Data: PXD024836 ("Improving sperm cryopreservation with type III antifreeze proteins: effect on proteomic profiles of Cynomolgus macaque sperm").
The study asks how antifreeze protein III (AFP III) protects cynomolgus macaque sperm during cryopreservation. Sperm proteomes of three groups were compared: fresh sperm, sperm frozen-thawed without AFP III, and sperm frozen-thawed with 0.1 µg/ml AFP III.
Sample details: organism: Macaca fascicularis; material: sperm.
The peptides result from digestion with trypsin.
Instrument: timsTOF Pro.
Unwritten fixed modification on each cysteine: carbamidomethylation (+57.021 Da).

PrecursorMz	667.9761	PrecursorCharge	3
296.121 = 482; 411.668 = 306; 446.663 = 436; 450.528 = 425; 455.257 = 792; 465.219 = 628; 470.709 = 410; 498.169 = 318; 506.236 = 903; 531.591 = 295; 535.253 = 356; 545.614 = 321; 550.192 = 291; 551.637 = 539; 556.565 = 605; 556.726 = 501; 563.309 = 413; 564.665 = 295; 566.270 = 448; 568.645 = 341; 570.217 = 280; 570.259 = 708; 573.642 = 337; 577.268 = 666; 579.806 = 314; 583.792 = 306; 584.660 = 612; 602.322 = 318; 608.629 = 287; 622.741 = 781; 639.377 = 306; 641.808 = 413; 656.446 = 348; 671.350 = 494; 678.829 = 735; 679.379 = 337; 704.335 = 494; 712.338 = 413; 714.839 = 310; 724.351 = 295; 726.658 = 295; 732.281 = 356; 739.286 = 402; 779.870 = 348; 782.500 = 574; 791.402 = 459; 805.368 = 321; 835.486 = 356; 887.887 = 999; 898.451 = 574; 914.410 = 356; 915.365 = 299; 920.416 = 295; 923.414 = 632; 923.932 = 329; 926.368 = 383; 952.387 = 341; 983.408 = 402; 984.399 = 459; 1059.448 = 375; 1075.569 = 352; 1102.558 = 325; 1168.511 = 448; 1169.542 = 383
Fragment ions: y4 (506.236) | y5 +A (577.268) | y7 +LT (791.402) | y12++ (678.829) | y14++ +MA (779.870) | y16++ +SE (887.887) | y17++ +A (923.414) | b9 (983.408) | b17++ (914.410) | b13-H2O++ (704.335)
Likeliest peptide: [+43.0058]-IASEMAHEAVELTAAEMR
Reliability: doubtful, 35%
Close rivals: none of these (leaning, 65%)
Observed mass: 2000.906 Da